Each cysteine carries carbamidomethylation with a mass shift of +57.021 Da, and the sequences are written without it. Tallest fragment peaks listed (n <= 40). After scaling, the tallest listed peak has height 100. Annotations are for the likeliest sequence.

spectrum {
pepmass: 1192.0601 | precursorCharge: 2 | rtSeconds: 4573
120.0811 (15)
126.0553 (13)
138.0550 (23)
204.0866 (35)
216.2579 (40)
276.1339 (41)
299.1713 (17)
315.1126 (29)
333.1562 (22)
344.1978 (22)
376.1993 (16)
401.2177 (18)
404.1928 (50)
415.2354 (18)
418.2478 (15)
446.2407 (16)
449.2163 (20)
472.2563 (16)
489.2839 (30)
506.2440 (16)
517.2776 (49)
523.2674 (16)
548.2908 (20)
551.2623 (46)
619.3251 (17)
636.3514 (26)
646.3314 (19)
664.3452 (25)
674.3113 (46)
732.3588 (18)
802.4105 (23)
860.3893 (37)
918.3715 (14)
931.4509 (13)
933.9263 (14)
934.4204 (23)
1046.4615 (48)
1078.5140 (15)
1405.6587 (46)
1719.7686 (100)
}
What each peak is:
674.3113  y6
802.4105  y7 +K
931.4509  y8 +E
1078.5140  y9 +F
1405.6587  y12 +PET
1719.7686  y15 +PGC
860.3893  y15^2
933.9263  y16^2 +F
299.1713  b4
446.2407  b5 +F
517.2776  b6 +A
664.3452  b7 +F
646.3314  b7-H2O
418.2478  a5
489.2839  a6
636.3514  a7
276.1339  int. GFA
315.1126  int. PGC
732.3588  int. PETFEK
120.0811  imm(F)
934.4204  y16^2 13C
Top candidate: GAIGFAFPGCPETFEKPQQQSS
Certainty: high, 90%
PTMs: only the fixed ones; Elemental formula: C106H155N27O34S; Calculated monoisotopic mass: 2382.0950 Da; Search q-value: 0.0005; Order taken from the database: G1-G4, P8-C10, P11-T13, P17-S22

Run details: The digest was prepared with trypsin. Precursor fragmentation: HCD.